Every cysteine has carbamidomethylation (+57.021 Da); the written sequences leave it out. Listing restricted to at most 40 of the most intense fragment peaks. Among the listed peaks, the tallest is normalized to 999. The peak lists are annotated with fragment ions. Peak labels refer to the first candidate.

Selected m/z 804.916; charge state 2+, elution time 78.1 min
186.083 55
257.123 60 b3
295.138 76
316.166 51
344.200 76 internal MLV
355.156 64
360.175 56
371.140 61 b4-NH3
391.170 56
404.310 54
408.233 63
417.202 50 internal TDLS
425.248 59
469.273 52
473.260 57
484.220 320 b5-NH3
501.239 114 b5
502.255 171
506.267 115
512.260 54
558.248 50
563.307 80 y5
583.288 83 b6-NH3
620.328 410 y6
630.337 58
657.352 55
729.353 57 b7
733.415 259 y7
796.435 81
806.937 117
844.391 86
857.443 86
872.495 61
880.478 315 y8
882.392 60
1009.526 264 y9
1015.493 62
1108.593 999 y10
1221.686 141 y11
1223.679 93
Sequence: ANAMLVEFLGTDLSK
Posterior probability: 99%
Formula: C71H117N17O23S; Explained intensity: 65%; Cleavages seen: 8 of 14; Protein match: DNA polymerase III subunit delta (BKM63_17750, A0A1J7BPS7); Position in protein: 163-177; Observed mass: 1607.817 Da; Order not fixed by the main ion series: A1-A3, T11-K15

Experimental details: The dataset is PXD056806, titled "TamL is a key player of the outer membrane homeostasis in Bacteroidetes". Sample from Flavobacterium johnsoniae. Recorded for this sample: medium: CYE medium. Protein digestion was performed with trypsin. Tandem mass spectra were obtained on timsTOF Pro.